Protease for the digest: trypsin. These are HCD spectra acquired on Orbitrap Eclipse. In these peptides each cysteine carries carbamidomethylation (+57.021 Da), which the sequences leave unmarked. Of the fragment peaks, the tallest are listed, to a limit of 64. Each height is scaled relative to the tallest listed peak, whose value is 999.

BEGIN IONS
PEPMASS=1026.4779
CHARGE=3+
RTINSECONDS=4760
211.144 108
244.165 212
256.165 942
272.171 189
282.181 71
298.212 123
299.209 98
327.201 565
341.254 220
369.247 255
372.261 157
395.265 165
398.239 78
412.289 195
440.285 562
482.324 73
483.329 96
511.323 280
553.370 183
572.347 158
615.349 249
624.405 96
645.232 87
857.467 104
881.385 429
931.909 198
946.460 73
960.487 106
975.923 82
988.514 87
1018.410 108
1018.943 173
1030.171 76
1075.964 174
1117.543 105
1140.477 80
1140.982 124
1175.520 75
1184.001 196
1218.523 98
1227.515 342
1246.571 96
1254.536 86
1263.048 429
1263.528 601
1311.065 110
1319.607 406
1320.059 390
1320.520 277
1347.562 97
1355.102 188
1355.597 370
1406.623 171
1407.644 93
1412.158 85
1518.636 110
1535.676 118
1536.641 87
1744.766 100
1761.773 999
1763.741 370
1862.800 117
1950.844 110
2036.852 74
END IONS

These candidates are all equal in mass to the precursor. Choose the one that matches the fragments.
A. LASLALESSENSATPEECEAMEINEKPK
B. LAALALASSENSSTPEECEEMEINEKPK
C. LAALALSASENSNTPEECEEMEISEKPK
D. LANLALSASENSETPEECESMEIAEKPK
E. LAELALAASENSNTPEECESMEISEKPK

B; LAALALASSENSSTPEECEEMEINEKPK. Matched b and y ions: 5 for A, 25 for B, 13 for C, 3 for D and 2 for E.

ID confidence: 99%
Fragment assignments:
* 244.165 = y2
* 256.165 = b3
* 298.212 = internal LAL
* 327.201 = internal AALA
* 341.254 = a4
* 369.247 = b4
* 372.261 = y3
* 412.289 = a5
* 440.285 = b5
* 553.370 = b6
* 615.349 = y5
* 624.405 = b7
* 857.467 = y7
* 881.385 = y14^2
* 931.909 = y15^2
* 988.514 = y8
* 1018.943 = y17^2
* 1075.964 = y18^2
* 1117.543 = y9
* 1140.477 = y19^2
* 1140.982 = y19^2 isotope
* 1184.001 = y20^2
* 1218.523 = y21-18^2
* 1227.515 = y21^2
* 1254.536 = y22-17^2
* 1263.048 = y22^2
* 1311.065 = y23-17^2
* 1355.102 = y24^2
* 1355.597 = y24^2 isotope
* 1406.623 = y11
* 1518.636 = y12-17
* 1535.676 = y12
* 1744.766 = y14-17
* 1761.773 = y14
* 1862.800 = y15
* 2036.852 = y17